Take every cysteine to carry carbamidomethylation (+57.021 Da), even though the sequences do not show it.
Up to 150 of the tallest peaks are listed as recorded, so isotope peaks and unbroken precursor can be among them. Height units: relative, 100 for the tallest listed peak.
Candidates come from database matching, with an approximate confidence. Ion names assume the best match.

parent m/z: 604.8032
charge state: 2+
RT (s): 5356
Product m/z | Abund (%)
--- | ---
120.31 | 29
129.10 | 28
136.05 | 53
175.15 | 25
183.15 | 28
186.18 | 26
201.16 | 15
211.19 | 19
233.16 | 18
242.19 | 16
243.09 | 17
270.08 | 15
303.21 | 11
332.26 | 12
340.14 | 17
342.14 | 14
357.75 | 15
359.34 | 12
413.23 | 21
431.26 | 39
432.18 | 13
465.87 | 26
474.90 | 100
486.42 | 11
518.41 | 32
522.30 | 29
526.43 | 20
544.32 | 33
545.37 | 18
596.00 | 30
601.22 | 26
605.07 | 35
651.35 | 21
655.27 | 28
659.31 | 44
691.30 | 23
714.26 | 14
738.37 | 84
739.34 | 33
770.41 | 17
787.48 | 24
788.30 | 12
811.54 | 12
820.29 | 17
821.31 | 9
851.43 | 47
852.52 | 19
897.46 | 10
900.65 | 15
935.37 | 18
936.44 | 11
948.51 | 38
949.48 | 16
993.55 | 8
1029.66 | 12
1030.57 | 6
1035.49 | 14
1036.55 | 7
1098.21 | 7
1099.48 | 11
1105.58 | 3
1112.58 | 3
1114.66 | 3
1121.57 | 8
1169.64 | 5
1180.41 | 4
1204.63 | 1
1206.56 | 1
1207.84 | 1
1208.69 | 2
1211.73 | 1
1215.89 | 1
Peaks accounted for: 175.15 (y(1) +R) | 359.34 (y(3) +AL) | 522.30 (y(4) +Y) | 651.35 (y(5) +E) | 738.37 (y(6) +S) | 851.43 (y(7) +L) | 948.51 (y(8) +P) | 474.90 (y(8)^2) | 1035.49 (y(9) +S) | 518.41 (y(9)^2) | 243.09 (b(2)-18) | 340.14 (b(3)-18) | 233.16 (a(2)) | 596.00 (p-18^2) | 136.05 (imm(Y)) | 739.34 (y(6) isotope) | 852.52 (y(7) isotope) | 949.48 (y(8) isotope) | 1036.55 (y(9) isotope)
Top candidate: (ac)-MSPLSEYALR
Estimated probability: 0.99
Modified residues: acetylation on the N-terminus
Chemical formula: C53H85N13O17S
Mass error: +0.9 ppm
Intensity explained: 43%
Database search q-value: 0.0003
Measured neutral mass: 1207.592 Da

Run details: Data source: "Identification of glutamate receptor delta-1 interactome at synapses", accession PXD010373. Sample species: Mus musculus. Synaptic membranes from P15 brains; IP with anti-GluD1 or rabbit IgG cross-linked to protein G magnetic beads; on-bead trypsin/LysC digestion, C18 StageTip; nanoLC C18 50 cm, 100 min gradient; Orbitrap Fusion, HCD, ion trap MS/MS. Conditions of this sample: strain: Swiss; material: brain synaptic membrane fraction; time: postnatal day 15; extract: immunoprecipitation, on-bead tryptic digest. The peptides come from proteins digested with trypsin. Instrument: Orbitrap Fusion Lumos; fragmentation: HCD. Expect fragment mass errors of up to 0.5 m/z.